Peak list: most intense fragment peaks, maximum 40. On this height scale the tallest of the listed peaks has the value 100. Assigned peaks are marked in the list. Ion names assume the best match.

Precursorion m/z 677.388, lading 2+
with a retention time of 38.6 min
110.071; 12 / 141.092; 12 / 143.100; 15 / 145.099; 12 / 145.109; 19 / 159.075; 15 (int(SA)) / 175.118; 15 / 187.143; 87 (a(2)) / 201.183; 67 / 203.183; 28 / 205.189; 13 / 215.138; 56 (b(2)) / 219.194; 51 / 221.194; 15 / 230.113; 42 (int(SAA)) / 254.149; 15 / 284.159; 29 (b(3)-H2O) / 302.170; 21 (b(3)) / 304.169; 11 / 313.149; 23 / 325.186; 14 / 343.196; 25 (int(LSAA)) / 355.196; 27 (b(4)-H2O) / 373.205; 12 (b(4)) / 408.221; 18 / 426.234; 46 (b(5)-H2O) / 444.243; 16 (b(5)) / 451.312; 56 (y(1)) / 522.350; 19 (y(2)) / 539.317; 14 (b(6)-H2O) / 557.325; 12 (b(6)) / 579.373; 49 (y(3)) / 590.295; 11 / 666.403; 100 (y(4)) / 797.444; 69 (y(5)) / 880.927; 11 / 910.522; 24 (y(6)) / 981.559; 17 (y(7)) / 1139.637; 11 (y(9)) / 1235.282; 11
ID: TLSAALMSGAK[+304.2054], probability 99%
Chemical formula: C51[13C]7H104N15[15N]O18S
Theoretical neutral mass: 1352.7640 Da
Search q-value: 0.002
Observed mass: 1352.761 Da
Residues the ladder does not order: T1-L2

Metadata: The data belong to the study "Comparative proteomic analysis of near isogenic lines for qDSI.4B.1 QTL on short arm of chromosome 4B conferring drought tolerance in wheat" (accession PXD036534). organism=Triticum aestivum. Conditions of this sample: strain: near-isogenic line pair qDSI.4B.1-8; material: flag leaf; time: 7 days after anthesis; fraction: 8. enzyme=trypsin. Instrument for these spectra: Q Exactive HF.